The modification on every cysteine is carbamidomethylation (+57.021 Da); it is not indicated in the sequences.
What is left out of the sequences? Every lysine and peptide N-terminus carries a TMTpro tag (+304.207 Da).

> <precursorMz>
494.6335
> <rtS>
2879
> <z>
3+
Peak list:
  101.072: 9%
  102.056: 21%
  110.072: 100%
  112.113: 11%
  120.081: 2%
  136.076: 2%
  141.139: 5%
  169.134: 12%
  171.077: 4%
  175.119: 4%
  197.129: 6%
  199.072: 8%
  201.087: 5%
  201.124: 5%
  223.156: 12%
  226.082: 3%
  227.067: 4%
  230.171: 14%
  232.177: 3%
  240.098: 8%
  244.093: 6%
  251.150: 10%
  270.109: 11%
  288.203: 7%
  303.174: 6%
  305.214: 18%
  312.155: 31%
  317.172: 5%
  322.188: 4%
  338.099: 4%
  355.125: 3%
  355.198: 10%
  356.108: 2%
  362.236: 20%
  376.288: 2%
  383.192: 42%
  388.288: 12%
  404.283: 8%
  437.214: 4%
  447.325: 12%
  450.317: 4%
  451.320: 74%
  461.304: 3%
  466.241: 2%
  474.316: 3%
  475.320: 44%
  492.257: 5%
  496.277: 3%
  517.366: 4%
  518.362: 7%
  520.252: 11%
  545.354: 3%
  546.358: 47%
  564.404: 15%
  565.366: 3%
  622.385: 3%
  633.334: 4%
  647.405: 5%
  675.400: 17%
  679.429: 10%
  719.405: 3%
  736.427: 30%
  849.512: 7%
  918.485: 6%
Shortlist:
#1 GLAEQDLK [confident, 99%]
Modified residues: only the fixed ones; Elemental formula: C53[13C]14H114N12[15N]4O20; Theoretical neutral mass: 1480.8746 Da; Cleavages seen: 7 of 7; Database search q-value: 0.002; Residues the ladder does not order: none
Fragment annotation:
  451.320 y1
  564.404 y2
  679.429 y3
  362.236 b1
  475.320 b2
  546.358 b3
  675.400 b4
  918.485 b6
  447.325 a2
  518.362 a3
  647.405 a4
  101.072 imm(Q)
  102.056 imm(E)
  305.214 whole tag

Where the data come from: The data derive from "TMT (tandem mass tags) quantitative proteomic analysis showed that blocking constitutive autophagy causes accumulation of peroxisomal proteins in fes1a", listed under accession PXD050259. organism=Arabidopsis thaliana. The sample: material: seedlings; medium: MS solid medium. Protease: trypsin. The peptide ions were fragmented by HCD; the mass spectrometer was Q Exactive HF.